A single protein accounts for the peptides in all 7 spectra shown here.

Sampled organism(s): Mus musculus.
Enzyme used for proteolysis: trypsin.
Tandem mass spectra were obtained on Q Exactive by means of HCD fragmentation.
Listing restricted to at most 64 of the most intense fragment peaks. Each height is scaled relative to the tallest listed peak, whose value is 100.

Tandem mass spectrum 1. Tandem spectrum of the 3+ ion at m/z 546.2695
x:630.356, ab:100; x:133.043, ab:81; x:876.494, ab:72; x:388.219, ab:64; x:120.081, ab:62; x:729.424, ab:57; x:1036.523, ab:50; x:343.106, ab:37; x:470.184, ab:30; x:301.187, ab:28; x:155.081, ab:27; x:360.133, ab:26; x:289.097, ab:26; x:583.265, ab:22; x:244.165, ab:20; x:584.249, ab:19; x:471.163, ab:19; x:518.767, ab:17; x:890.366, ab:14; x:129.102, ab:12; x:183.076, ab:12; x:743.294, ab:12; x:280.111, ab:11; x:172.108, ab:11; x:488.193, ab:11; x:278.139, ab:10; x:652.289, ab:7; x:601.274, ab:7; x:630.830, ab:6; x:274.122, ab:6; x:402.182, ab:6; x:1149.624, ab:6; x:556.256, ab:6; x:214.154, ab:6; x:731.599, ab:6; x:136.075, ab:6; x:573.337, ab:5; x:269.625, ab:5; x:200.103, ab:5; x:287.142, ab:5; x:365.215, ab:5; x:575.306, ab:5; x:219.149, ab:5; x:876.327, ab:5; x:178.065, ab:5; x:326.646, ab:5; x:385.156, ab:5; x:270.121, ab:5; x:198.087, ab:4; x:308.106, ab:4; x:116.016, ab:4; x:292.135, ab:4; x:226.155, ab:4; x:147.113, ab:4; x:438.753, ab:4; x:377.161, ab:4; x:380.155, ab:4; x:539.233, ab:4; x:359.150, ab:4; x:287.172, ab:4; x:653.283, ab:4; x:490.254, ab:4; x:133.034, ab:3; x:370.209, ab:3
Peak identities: 147.113 (y1), 244.165 (y2), 301.187 (y3), 388.219 (y4), 630.356 (y5), 729.424 (y6), 365.215 (y6(2+)), 876.494 (y7), 438.753 (y7(2+)), 1036.523 (y8), 518.767 (y8(2+)), 575.306 (y9(2+)), 200.103 (b2), 360.133 (b3), 488.193 (b4), 601.274 (b5), 129.102 (y1-18), 226.155 (y2-18), 370.209 (y4-18), 630.830 (y10-17(2+)), 183.076 (b2-17), 343.106 (b3-17), 470.184 (b4-18), 471.163 (b4-17), 583.265 (b5-18), 584.249 (b5-17), 743.294 (b6-18), 890.366 (b7-18), 172.108 (a2), 155.081 (internal GP), 274.122 (internal IC[Carbamidomethyl]), 280.111 (internal C[Carbamidomethyl]F-28), 289.097 (internal C[Carbamidomethyl]Q), 308.106 (internal C[Carbamidomethyl]F), 402.182 (internal C[Carbamidomethyl]QI), 120.081 (Imm-F), 133.043 (Imm-C(cam))
Candidates, best first:
1. QAC[Carbamidomethyl]QIC[Carbamidomethyl]FVK[GG]SGPK, probability 0.99

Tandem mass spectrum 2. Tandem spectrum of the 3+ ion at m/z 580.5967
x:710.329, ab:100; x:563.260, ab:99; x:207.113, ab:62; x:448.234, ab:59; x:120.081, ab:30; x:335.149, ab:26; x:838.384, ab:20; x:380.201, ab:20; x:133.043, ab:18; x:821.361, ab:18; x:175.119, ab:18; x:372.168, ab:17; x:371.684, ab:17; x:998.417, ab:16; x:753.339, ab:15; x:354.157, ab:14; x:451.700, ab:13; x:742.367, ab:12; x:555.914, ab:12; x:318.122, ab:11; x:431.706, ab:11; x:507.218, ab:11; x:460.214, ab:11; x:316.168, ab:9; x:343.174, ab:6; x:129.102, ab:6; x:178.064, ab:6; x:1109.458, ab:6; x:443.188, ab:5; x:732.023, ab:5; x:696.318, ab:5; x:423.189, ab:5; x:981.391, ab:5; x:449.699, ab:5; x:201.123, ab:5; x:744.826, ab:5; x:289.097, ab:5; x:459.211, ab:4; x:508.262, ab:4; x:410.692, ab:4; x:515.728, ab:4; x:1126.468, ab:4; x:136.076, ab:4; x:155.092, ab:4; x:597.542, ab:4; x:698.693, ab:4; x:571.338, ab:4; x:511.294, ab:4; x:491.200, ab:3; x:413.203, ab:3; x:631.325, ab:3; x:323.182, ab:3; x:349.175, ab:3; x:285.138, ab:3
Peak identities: 175.119 (y1), 335.149 (y2), 448.234 (y3), 563.260 (y4), 710.329 (y5), 838.384 (y6), 998.417 (y7), 1126.468 (y8), 753.339 (y10(2+)), 372.168 (b3), 742.367 (b5), 371.684 (b5(2+)), 451.700 (b6(2+)), 515.728 (b7(2+)), 318.122 (y2-17), 821.361 (y6-17), 410.692 (y6-18(2+)), 981.391 (y7-17), 491.200 (y7-17(2+)), 1109.458 (y8-17), 744.826 (y10-17(2+)), 354.157 (b3-18), 443.188 (b6-17(2+)), 507.218 (b7-17(2+)), 207.113 (a2), 289.097 (internal QC[Carbamidomethyl]), 380.201 (internal HK[GG]), 508.262 (internal HK[GG]Q), 120.081 (Imm-F), 133.043 (Imm-C(cam))
Candidates, best first:
1. SFHK[GG]QC[Carbamidomethyl]QFDIC[Carbamidomethyl]R, probability 0.99

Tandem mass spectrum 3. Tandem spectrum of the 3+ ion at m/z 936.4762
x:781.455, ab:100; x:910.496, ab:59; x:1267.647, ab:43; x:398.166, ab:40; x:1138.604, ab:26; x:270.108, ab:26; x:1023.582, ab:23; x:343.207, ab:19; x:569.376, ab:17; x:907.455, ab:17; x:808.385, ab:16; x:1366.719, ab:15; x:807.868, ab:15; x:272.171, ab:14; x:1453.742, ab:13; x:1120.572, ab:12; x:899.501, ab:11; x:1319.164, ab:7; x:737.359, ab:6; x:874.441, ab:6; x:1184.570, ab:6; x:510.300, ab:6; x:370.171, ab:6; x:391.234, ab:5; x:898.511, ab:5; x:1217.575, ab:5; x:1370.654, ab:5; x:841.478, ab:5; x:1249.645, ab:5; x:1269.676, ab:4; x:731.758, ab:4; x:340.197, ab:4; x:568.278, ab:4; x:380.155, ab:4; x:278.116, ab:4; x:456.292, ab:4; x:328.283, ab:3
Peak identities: 272.171 (y2), 343.207 (y3), 456.292 (y4), 569.376 (y5), 781.455 (y7), 391.234 (y7(2+)), 910.496 (y8), 1023.582 (y9), 1138.604 (y10), 1267.647 (y11), 1366.719 (y12), 1453.742 (y13), 1120.572 (y19(2+)), 1319.164 (y24(2+)), 568.278 (b7), 907.455 (b9), 1249.645 (y11-18), 270.108 (internal PGD), 340.197 (internal PK[GG]), 398.166 (internal PGDGA), 510.300 (internal PK[GG]AV)
Candidates, best first:
1. AVPGDGAPK[GG]AVNYSVEDIEPDLLAPR, probability 0.99

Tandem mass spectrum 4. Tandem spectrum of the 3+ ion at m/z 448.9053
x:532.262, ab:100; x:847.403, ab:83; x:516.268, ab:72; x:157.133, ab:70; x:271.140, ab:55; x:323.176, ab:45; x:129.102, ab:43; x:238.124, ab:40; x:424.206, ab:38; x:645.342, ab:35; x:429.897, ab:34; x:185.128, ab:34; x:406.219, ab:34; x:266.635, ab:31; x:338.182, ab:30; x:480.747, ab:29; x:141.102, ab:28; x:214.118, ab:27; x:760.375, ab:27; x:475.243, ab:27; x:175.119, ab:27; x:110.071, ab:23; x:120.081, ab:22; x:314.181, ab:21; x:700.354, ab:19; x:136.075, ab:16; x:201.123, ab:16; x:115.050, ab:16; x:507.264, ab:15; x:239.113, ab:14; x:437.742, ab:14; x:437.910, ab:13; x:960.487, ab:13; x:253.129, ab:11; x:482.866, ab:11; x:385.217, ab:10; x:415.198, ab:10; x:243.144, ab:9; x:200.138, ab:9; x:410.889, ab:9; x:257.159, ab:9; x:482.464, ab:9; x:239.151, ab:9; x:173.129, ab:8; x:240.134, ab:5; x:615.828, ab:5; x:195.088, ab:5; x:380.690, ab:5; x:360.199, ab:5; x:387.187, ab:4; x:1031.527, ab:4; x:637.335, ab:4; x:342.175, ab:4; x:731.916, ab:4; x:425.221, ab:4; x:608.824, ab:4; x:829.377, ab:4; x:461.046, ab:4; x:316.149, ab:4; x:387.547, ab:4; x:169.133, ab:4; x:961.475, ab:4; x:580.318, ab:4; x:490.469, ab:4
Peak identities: 175.119 (y1), 338.182 (y2), 475.243 (y3), 238.124 (y3(2+)), 532.262 (y4), 266.635 (y4(2+)), 645.342 (y5), 323.176 (y5(2+)), 760.375 (y6), 380.690 (y6(2+)), 847.403 (y7), 424.206 (y7(2+)), 960.487 (y8), 480.747 (y8(2+)), 1031.527 (y9), 516.268 (y9(2+)), 637.335 (y10(2+)), 314.181 (b2), 385.217 (b3), 700.354 (b6), 415.198 (y7-18(2+)), 507.264 (y9-18(2+)), 157.133 (internal AL-28), 173.129 (internal LS-28), 185.128 (internal AL), 195.088 (internal GH), 201.123 (internal LS), 316.149 (internal LSD), 387.187 (internal ALSD), 110.071 (Imm-H), 136.075 (Imm-Y)
Candidates, best first:
1. AK[GG]ALSDLGHYR, probability 0.99

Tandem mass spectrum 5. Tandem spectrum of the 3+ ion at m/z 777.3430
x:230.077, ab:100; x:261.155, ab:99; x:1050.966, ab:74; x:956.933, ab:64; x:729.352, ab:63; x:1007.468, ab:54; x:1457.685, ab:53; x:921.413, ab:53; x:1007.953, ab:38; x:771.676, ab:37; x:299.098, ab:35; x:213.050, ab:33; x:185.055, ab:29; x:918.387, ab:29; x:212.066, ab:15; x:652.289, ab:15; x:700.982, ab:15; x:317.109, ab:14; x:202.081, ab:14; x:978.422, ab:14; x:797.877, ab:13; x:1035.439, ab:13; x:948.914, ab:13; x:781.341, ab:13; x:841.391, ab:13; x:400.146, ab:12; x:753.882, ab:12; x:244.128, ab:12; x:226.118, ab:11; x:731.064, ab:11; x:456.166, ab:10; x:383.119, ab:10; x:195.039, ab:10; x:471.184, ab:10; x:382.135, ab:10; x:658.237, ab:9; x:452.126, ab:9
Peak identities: 261.155 (y2), 652.289 (y5), 781.341 (y6), 918.387 (y7), 1457.685 (y11), 729.352 (y11(2+)), 797.877 (y12(2+)), 841.391 (y13(2+)), 921.413 (y14(2+)), 956.933 (y15(2+)), 1007.468 (y16(2+)), 1050.966 (y17(2+)), 700.982 (y17(3+)), 230.077 (b2), 317.109 (b3), 1035.439 (b17(2+)), 244.128 (y2-17), 212.066 (b2-18), 213.050 (b2-17), 299.098 (b3-18), 400.146 (b4-18), 471.184 (b5-18), 202.081 (a2), 771.676 (p-17(3+)), 456.166 (internal AC[Carbamidomethyl]SH)
Candidates, best first:
1. DNSTAC[Carbamidomethyl]SHPVTK[GG]HEFEDNK, probability 0.99

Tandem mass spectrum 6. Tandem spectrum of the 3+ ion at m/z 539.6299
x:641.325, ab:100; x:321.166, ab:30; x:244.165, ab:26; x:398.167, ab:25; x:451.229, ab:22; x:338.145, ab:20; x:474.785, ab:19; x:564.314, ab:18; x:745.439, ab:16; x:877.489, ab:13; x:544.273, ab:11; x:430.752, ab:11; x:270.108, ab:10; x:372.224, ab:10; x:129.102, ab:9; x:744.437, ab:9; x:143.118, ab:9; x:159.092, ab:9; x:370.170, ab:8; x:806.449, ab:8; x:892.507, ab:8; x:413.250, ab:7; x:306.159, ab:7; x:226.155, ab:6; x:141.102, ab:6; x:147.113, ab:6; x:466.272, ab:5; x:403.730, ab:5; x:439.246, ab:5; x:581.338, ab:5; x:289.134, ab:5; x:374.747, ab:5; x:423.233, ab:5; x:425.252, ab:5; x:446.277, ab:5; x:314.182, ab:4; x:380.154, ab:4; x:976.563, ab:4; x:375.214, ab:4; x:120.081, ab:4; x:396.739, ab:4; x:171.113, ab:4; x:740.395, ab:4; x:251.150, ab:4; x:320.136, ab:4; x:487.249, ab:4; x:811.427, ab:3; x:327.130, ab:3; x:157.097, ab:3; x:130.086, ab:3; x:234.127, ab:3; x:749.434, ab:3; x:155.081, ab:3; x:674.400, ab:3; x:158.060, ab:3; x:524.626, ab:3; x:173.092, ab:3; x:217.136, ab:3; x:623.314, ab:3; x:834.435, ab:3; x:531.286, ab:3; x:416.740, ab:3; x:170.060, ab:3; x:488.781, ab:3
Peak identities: 147.113 (y1), 244.165 (y2), 372.224 (y4), 487.249 (y5), 544.273 (y6), 641.325 (y7), 321.166 (y7(2+)), 740.395 (y8), 811.427 (y9), 338.145 (b3), 451.229 (b4), 564.314 (b5), 806.449 (b6), 403.730 (b6(2+)), 877.489 (b7), 439.246 (b7(2+)), 976.563 (b8), 488.781 (b8(2+)), 129.102 (y1-18), 130.086 (y1-17), 226.155 (y2-18), 623.314 (y7-18), 320.136 (b3-18), 173.092 (a2), 423.233 (a4), 143.118 (internal AV-28), 155.081 (internal PG), 171.113 (internal AV), 251.150 (internal HL), 270.108 (internal PGD), 314.182 (internal K[GG]A), 327.130 (internal PGDG), 398.167 (internal PGDGA), 413.250 (internal K[GG]AV)
Candidates, best first:
1. AEHLLK[GG]AVPGDGAPK, probability 0.99

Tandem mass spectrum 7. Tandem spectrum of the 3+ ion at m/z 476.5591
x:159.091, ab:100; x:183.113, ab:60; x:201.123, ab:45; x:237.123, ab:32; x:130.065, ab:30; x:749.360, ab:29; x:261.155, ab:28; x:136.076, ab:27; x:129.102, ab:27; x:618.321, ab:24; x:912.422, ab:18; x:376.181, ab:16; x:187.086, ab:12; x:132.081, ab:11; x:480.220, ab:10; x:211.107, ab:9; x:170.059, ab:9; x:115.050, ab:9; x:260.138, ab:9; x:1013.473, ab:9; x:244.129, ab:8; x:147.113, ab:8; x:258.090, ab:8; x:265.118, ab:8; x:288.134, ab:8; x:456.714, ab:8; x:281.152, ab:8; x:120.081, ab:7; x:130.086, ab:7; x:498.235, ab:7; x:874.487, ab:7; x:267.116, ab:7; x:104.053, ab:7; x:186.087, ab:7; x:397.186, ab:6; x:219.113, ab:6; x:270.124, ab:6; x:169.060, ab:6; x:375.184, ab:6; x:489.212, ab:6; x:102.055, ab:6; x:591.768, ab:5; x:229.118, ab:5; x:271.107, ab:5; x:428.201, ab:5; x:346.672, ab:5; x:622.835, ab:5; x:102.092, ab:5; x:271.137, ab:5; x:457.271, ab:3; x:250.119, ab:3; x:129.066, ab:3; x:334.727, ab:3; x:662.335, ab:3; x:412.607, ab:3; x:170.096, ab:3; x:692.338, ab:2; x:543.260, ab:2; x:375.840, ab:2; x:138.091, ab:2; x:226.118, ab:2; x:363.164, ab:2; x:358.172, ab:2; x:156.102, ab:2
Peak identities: 147.113 (y1), 261.155 (y2), 376.181 (y3), 618.321 (y4), 749.360 (y5), 375.184 (y5(2+)), 912.422 (y6), 456.714 (y6(2+)), 1013.473 (y7), 229.118 (b2), 129.102 (y1-18), 130.086 (y1-17), 244.129 (y2-17), 358.172 (y3-18), 591.768 (y8-17(2+)), 211.107 (b2-18), 397.186 (b3-18), 498.235 (b4-18), 102.055 (a1), 201.123 (a2), 237.123 (internal TY-28), 260.138 (internal WT-28), 265.118 (internal TY), 270.124 (internal WT-18), 288.134 (internal WT), 489.212 (internal MK[GG]D), 104.053 (Imm-M), 136.076 (Imm-Y), 159.091 (Imm-W)
Candidates, best first:
1. EVWTYMK[GG]DNK, probability 0.99

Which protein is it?
C3H1-type domain-containing protein (Zc3h7a, Q3UBH9).

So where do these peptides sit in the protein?
AKALSDLGHYR (130-140), AEHLLKAVPGDGAPK (181-195), AVPGDGAPKAVNYSVEDIEPDLLAPR (187-212), QACQICFVKSGPK (443-455), DNSTACSHPVTKHEFEDNK (588-606), SFHKQCQFDICR (624-635), EVWTYMKDNK (799-808).

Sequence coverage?
In residues: 97 of 970, or 10%.